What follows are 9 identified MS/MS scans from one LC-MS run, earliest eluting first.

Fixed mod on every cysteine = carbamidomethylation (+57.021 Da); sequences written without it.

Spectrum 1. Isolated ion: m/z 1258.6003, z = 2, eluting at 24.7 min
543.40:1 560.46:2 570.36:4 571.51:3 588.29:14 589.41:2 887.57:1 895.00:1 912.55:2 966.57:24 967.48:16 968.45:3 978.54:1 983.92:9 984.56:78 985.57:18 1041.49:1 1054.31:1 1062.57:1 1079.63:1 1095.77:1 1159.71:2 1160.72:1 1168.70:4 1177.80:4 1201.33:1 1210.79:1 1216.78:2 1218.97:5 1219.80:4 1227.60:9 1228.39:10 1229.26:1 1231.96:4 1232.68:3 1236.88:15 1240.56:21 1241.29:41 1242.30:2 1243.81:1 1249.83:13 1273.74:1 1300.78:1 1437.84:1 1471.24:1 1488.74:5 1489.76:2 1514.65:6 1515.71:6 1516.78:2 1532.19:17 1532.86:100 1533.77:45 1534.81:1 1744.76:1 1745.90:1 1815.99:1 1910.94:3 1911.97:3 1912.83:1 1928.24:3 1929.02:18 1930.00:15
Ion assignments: 978.54 [y7]; 1079.63 [y8]; 1532.86 [y13]; 1929.02 [y17]; 1177.80 [y22^2]; 588.29 [b6]; 984.56 [b10]; 1514.65 [y13-H2O]; 1910.94 [y17-H2O]; 570.36 [b6-H2O]; 966.57 [b10-H2O]; 560.46 [a6]; 1249.83 [parent-H2O^2]; 589.41 [b6 M+1]; 985.57 [b10 M+1]; 1533.77 [y13 M+1]; 1930.00 [y17 M+1]
Leading candidate: R(+6)PGAAEPSPDGTTGHTYNQYTQR(+6) (99%)
Modified residues: a heavy SILAC label on R1 and a heavy SILAC label on R23
Bond coverage: 5 of 22
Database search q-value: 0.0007

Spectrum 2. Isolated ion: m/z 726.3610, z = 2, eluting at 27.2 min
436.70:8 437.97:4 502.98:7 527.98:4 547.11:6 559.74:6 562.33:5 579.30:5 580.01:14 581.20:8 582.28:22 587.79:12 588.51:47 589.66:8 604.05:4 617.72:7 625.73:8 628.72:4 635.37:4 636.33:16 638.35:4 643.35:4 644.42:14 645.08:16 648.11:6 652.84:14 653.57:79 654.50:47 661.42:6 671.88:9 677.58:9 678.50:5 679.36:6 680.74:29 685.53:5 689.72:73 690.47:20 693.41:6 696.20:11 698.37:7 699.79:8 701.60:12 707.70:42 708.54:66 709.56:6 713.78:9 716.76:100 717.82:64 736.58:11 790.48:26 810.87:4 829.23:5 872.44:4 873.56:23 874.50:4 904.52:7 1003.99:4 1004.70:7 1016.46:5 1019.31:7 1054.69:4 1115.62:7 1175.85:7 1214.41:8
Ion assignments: 736.58 [y7]; 873.56 [y8]; 1004.70 [y9]; 502.98 [y9^2]; 588.51 [y11^2]; 645.08 [y12^2]; 579.30 [b5]; 1016.46 [b9]; 1115.62 [b10]; 661.42 [y6-H2O]; 562.33 [b5-NH3]; 698.37 [b6-H2O]; 874.50 [y8 M+1]
Leading candidate: YIGNMHGNEVVGR(+6) (99%)
Modified residues: a heavy SILAC label on R13
Bond coverage: 7 of 12
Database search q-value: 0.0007

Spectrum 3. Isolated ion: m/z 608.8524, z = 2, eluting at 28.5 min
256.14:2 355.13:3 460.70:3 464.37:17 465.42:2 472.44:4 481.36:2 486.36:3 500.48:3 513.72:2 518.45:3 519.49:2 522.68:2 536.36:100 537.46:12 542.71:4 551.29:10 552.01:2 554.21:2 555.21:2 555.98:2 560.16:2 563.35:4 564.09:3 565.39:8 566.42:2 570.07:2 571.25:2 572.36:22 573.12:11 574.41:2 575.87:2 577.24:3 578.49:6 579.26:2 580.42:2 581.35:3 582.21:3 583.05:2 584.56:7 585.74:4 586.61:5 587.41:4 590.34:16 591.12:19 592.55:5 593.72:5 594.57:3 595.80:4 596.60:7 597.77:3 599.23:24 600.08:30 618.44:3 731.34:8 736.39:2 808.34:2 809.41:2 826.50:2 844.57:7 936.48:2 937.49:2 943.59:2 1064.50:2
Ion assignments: 618.44 [y5]; 731.34 [y6]; 844.57 [y7]; 943.59 [y8]; 551.29 [y10^2]; 486.36 [b5]; 599.23 [b6]; 736.39 [b7]; 936.48 [b9]; 1064.50 [b10]; 256.14 [b3-H2O]; 355.13 [b4-H2O]; 581.35 [b6-H2O]; 600.08 [parent-H2O^2]; 937.49 [b9 M+1]
Leading candidate: DGTVIIHTVQK(+6) (99%)
Modified residues: a heavy SILAC label on K11
Bond coverage: 8 of 10
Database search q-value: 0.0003

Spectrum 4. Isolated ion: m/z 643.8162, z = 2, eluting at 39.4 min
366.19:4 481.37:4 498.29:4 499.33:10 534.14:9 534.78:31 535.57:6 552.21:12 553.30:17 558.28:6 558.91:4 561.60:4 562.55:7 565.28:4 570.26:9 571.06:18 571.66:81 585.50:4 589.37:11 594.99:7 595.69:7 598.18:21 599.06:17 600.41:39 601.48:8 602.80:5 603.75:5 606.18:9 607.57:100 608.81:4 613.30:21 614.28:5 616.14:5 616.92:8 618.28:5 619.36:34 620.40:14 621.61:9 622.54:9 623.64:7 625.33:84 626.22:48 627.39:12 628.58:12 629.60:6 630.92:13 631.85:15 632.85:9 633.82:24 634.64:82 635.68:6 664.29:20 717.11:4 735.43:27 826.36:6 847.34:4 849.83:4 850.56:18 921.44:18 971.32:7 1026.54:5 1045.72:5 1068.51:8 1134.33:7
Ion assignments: 664.29 [y5]; 735.43 [y6]; 921.44 [y8]; 1068.51 [y9]; 534.78 [y9^2]; 570.26 [y10^2]; 366.19 [b3]; 552.21 [b5]; 971.32 [b9]; 534.14 [b5-H2O]; 634.64 [parent-H2O^2]
Leading candidate: FAFADAPNHYK(+6) (99%)
Modified residues: a heavy SILAC label on K11
Bond coverage: 6 of 10
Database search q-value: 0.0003

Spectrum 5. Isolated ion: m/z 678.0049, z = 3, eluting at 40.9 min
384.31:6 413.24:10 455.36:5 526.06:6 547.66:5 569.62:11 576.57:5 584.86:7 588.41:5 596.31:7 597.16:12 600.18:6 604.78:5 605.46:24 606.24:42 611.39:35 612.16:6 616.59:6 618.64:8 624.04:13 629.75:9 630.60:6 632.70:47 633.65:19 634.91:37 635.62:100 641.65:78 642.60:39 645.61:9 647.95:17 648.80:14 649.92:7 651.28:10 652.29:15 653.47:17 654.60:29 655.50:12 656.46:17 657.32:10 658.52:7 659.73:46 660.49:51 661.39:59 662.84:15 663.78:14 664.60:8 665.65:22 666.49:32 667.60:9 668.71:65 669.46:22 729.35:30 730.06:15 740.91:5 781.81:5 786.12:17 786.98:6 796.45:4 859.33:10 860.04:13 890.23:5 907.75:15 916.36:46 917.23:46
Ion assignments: 796.45 [y7]; 597.16 [y10^2]; 729.35 [y12^2]; 786.12 [y13^2]; 859.33 [y14^2]; 916.36 [y15^2]; 611.39 [y15^3]
Leading candidate: SINFLHQVCHDQTPTTK(+6) (99%)
Modified residues: a heavy SILAC label on K17
Bond coverage: 6 of 16
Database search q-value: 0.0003

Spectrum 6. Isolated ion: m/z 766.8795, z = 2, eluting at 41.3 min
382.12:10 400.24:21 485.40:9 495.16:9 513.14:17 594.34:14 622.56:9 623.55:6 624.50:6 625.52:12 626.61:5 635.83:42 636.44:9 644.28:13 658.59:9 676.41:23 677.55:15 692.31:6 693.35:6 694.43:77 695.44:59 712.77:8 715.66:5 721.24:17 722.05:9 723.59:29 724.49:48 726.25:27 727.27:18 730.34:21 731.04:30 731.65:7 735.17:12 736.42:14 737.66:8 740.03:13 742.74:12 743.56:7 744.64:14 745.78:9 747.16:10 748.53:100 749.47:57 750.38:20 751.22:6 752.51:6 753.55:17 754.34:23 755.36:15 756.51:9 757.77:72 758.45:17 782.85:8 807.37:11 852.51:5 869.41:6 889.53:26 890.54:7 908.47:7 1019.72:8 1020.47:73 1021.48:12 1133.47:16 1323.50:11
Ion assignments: 625.52 [y7]; 726.25 [y8]; 889.53 [y9]; 1020.47 [y10]; 1133.47 [y11]; 635.83 [y12^2]; 693.35 [y13^2]; 400.24 [b3]; 513.14 [b4]; 644.28 [b5]; 807.37 [b6]; 908.47 [b7]; 1323.50 [b12]; 382.12 [b3-H2O]; 495.16 [b4-H2O]; 757.77 [parent-H2O^2]; 626.61 [y7 M+1]; 890.54 [y9 M+1]; 1021.48 [y10 M+1]
Leading candidate: FDHIMYTGSTAVGK(+6) (99%)
Modified residues: a heavy SILAC label on K14
Bond coverage: 8 of 13
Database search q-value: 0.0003

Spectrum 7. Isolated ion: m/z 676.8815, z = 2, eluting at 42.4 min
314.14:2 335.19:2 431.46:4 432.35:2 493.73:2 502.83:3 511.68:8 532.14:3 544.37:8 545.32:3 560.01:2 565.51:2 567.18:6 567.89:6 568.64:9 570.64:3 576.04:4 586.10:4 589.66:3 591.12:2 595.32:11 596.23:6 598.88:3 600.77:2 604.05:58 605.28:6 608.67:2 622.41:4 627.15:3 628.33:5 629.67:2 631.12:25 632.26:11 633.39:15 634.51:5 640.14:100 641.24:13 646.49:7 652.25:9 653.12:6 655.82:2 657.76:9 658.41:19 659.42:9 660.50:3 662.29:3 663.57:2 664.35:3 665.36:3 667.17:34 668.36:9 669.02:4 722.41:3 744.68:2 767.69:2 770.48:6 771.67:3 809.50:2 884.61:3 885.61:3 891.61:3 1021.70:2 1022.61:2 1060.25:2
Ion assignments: 431.46 [y3]; 544.37 [y4]; 770.48 [y6]; 884.61 [y7]; 511.68 [y8^2]; 809.50 [b7]; 314.14 [b3-H2O]; 545.32 [y4 M+1]; 771.67 [y6 M+1]
Leading candidate: MAEHNLLLHLR(+6) (99%)
Modified residues: a heavy SILAC label on R11
Bond coverage: 5 of 10
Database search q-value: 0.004

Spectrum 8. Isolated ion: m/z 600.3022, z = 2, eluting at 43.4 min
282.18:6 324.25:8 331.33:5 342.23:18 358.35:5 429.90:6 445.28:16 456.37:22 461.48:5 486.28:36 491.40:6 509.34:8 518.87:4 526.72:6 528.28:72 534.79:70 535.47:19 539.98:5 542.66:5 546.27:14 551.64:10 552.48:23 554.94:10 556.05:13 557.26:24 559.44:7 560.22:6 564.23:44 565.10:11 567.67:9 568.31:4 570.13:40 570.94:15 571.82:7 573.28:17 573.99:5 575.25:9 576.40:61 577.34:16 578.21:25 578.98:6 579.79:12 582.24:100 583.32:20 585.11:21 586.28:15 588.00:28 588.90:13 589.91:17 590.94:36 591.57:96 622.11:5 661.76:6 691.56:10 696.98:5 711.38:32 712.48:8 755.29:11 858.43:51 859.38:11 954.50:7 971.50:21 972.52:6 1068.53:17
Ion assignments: 282.18 [y2]; 445.28 [y3]; 582.24 [y4]; 711.38 [y5]; 858.43 [y6]; 429.90 [y6^2]; 971.50 [y7]; 486.28 [y7^2]; 1068.53 [y8]; 534.79 [y8^2]; 342.23 [b3]; 755.29 [b6]; 954.50 [y7-NH3]; 324.25 [b3-H2O]; 591.57 [parent-H2O^2]; 583.32 [y4 M+1]; 712.48 [y5 M+1]; 859.38 [y6 M+1]; 972.52 [y7 M+1]
Leading candidate: MPLFEHYTR(+6) (99%)
Modified residues: a heavy SILAC label on R9
Bond coverage: 7 of 8
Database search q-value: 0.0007

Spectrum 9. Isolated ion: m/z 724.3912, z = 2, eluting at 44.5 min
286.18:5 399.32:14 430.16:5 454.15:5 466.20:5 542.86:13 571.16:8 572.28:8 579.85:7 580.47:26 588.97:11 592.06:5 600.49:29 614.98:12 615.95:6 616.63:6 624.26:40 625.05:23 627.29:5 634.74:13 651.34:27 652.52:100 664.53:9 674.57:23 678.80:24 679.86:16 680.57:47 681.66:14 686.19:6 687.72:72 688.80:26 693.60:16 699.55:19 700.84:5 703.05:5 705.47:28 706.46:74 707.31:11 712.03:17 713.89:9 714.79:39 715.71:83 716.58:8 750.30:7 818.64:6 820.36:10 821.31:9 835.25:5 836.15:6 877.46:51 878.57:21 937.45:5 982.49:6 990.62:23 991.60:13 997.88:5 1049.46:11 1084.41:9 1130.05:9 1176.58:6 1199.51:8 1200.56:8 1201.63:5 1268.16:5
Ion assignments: 399.32 [y3]; 820.36 [y7]; 877.46 [y8]; 990.62 [y9]; 1176.58 [y11]; 588.97 [y11^2]; 624.26 [y12^2]; 571.16 [b6]; 1049.46 [b11]; 430.16 [a5]; 715.71 [parent-H2O^2]; 878.57 [y8 M+1]; 991.60 [y9 M+1]
Leading candidate: VTAGELGGNHLAFR(+6) (98%)
Modified residues: a heavy SILAC label on R14
Bond coverage: 6 of 13
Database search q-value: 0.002

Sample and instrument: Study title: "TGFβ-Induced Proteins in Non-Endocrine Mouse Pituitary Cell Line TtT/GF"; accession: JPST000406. Sample origin: Mus musculus. The sample: strain: TtT/GF; material: cultured cells; silac mix: vehicle (light) and SB431542 TGFβ receptor I inhibitor (heavy); fraction: fraction 15. Proteins were subjected to digestion with trypsin. Spectrometer: LTQ Orbitrap. Fragments were measured at unit resolution, so match them within 0.5 m/z.